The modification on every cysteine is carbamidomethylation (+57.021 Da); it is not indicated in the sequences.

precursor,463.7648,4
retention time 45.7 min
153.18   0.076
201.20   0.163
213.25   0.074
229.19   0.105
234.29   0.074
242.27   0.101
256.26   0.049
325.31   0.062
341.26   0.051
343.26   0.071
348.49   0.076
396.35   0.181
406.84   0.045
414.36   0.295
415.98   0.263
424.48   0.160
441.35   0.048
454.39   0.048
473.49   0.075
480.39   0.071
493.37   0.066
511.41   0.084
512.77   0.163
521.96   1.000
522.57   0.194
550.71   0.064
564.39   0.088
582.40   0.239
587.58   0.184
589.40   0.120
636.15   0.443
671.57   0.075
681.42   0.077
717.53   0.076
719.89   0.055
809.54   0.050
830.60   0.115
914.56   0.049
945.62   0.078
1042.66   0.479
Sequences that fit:
1. LQTAPAPMPDLKNIKSK | firm
Elemental formula: C82H142N22O24S
Monoisotopic mass: 1851.0288 Da
Error: +0.7 ppm
Bond coverage: 12 of 16
Protein: Microtubule-associated protein (LOC110082048, A0ABM5GRP7)
Precursor neutral mass: 1851.030 Da
Residues the ladder does not order: L1-Q2, N13-K15, S16-K17
What each peak is: y2 at 234.29, y5 at 589.40, y6 at 717.53, y7 at 830.60, y7++ at 415.98, y8 at 945.62, y8++ at 473.49, y9 at 1042.66, y9++ at 521.96, y10++ at 587.58, y11++ at 636.15, y11+++ at 424.48, y12++ at 671.57, y13++ at 719.89, b2 at 242.27, b3 at 343.26, b4 at 414.36, b5 at 511.41, b6 at 582.40, b9++ at 454.39, y9-H2O++ at 512.77, b3-H2O at 325.31, b4-H2O at 396.35, b5-H2O at 493.37, b6-H2O at 564.39

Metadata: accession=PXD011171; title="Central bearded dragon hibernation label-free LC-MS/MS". Sample species: Pogona vitticeps. The proteins underwent trypsin digestion. The mass spectrometer used for acquisition was Orbitrap Fusion Lumos. Low-resolution MS/MS; allow 0.5 m/z on fragment masses.